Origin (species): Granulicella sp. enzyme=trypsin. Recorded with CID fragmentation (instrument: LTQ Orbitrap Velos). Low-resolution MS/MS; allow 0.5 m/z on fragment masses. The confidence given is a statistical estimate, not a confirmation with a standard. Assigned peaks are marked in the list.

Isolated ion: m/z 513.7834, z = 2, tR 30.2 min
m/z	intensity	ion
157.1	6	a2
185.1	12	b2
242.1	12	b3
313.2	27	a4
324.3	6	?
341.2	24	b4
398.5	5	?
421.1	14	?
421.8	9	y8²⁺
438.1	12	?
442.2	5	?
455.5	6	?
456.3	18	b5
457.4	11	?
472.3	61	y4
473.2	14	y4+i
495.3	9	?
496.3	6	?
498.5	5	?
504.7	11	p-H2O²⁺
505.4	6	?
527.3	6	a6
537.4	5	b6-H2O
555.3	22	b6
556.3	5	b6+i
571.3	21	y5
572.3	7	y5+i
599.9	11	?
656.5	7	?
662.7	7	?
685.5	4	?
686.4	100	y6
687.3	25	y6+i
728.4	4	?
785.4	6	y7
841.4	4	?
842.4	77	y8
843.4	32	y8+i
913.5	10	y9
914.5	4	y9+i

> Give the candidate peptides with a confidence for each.
IAGVDVPNNK (confidence 99%)

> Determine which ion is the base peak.
It is y6 at m/z 686.4: the last 6 residues (DVPNNK), charge 1+.

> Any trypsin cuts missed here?
No missed sites.